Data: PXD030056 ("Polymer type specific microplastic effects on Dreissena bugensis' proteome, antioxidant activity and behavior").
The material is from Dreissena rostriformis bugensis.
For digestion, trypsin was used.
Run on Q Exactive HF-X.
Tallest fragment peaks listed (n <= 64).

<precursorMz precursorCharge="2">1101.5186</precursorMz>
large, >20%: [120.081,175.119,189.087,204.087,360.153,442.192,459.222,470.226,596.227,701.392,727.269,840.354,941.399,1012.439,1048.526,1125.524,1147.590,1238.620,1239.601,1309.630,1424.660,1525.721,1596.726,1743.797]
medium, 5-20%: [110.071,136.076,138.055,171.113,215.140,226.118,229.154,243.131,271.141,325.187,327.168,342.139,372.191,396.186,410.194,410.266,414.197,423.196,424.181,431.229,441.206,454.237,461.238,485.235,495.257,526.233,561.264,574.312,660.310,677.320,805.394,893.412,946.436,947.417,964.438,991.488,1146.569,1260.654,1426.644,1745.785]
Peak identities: immonium F = 120.081; y1 = 175.119; b2 = 189.087; TL internal = 215.140; GNV internal = 271.141; b4-18 = 342.139; b4 = 360.153; b5-18 = 441.206; b5-17 = 442.192; b5 = 459.222; y4 = 596.227; b7 = 677.320; y5 = 727.269; y6 = 840.354; b9 = 893.412; y7 = 941.399; b10-18 = 946.436; b10-17 = 947.417; b10 = 964.438; y8 = 1012.439; y9 = 1125.524; y10 = 1238.620; y11 = 1309.630; y12 = 1424.660; y13 = 1525.721
Plausible peptides: {"STGNVFATDAILATLMC[+57.0215]C[+57.0215]TR": "99%"}
Mods: carbamidomethylation on C17 and carbamidomethylation on C18
Chemical formula: C91H152N26O31S3
Calculated mass: 2201.0279 Da
Precursor mass error: -2.4 ppm
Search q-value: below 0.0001
Observed mass: 2201.023 Da
Order not fixed by the main ion series: S1-T2, G3-N4, F6-A7, C17-T19